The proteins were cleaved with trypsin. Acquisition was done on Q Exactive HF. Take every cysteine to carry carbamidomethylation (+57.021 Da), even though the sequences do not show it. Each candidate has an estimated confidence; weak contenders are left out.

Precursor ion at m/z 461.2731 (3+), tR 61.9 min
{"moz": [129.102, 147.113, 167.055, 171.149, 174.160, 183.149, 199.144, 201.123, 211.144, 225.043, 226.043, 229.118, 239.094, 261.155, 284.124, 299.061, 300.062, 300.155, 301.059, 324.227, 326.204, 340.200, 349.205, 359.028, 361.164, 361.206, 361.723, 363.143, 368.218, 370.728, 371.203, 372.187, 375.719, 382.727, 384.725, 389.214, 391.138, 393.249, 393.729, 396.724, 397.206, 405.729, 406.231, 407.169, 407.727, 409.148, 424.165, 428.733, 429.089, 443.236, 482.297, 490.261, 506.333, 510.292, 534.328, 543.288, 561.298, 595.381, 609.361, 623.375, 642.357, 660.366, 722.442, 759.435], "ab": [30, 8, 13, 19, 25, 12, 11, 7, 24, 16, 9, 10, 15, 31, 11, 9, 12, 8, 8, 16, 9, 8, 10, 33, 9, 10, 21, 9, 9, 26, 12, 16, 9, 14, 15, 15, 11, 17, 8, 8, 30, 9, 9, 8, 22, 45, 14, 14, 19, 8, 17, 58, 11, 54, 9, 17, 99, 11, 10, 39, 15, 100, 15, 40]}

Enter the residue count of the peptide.
14 residues long.

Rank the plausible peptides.
LDAPLIVVATQGGK (99%)

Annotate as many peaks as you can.
147.113 [y1]; 261.155 [y3]; 389.214 [y4]; 490.261 [y5]; 561.298 [y6]; 660.366 [y7]; 759.435 [y8]; 229.118 [b2]; 300.155 [b3]; 397.206 [b4]; 510.292 [b5]; 623.375 [b6]; 722.442 [b7]; 129.102 [y1-H2O]; 371.203 [y4-H2O]; 372.187 [y4-NH3]; 543.288 [y6-H2O]; 642.357 [y7-H2O]; 201.123 [a2]; 482.297 [a5]; 595.381 [a6]; 171.149 [internal-VV-CO]; 183.149 [internal-PL-CO]; 199.144 [internal-VV]; 211.144 [internal-PL]; 284.124 [internal-DAP]; 324.227 [internal-PLI]

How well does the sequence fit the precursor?
Calculation gives m/z 461.2732, hence an error of -0.1 ppm.

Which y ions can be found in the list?
y1, y3, y4, y5, y6, y7 and y8.